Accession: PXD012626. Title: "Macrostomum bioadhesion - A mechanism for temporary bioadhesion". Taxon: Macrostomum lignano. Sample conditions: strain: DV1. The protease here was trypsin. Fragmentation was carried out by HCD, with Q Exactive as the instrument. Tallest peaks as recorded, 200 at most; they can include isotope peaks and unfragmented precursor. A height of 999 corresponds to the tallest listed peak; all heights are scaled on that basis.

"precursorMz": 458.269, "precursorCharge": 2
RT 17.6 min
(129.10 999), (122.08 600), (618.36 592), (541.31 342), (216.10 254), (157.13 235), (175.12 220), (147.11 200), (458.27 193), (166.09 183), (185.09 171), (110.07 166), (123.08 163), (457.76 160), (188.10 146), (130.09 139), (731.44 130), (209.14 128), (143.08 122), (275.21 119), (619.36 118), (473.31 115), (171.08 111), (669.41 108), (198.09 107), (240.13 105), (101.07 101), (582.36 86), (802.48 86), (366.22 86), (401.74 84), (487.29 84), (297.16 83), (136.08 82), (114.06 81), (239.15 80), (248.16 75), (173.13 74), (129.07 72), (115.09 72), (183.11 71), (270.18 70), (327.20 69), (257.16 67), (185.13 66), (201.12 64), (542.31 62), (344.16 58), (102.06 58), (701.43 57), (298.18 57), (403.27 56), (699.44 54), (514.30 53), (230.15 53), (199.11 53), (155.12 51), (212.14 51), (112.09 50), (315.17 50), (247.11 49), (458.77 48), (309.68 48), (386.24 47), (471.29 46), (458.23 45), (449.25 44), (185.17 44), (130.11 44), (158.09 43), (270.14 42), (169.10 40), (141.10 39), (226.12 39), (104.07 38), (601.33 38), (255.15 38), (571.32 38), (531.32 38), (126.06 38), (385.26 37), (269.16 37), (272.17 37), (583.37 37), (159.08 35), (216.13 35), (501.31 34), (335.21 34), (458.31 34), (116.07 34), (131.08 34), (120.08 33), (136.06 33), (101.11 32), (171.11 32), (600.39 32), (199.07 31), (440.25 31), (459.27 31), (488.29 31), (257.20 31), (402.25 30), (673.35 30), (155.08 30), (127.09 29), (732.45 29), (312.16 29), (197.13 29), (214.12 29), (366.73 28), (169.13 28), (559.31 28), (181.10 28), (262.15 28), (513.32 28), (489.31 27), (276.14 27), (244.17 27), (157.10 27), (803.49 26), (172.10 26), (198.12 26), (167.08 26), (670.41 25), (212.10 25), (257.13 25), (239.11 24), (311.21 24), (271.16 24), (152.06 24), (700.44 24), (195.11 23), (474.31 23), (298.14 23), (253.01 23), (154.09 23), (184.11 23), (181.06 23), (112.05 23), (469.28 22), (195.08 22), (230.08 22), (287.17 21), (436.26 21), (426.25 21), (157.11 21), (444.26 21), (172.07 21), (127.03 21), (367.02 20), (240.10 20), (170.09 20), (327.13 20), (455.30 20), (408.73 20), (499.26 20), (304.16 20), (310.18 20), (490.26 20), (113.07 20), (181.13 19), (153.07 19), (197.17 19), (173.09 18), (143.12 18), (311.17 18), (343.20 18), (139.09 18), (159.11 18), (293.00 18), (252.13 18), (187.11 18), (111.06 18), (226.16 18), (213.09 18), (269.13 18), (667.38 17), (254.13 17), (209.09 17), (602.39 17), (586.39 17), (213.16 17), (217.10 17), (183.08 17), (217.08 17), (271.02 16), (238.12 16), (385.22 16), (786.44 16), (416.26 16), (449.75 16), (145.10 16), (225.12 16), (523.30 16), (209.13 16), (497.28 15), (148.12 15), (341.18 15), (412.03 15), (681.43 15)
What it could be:
1. [+42.0106]-AAISQQKK (high)
Elemental formula: C39H70N12O13
Intensity explained: 34%
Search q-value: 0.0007
What each peak is: 101.07 imm(Q) | 101.11 imm(K) | 114.06 b1+ | 129.10 y1-H2O+ | 130.09 y1-NH3+ | 130.11 y1-H2O+ isotope | 147.11 y1+ | 148.12 y1+ isotope | 157.10 a2+ | 167.08 b2-H2O+ | 185.09 b2+ | 257.20 y2-H2O+ | 270.18 a3+ | 275.21 y2+ | 298.18 b3+ | 309.68 y5++ | 310.18 y5++ isotope | 344.16 internal SQQ | 366.22 y6++ | 366.73 y6++ isotope | 385.22 b7++ | 385.26 y3-H2O+ | 386.24 y3-NH3+ | 401.74 y7++ | 402.25 y7++ isotope | 403.27 y3+ | 458.27 precursor++ | 458.77 precursor++ isotope | 459.27 precursor++ 2nd isotope | 513.32 y4-H2O+ | 514.30 y4-NH3+ | 531.32 y4+ | 601.33 y5-NH3+ | 618.36 y5+ | 619.36 y5+ isotope | 731.44 y6+ | 732.45 y6+ isotope | 802.48 y7+ | 803.49 y7+ isotope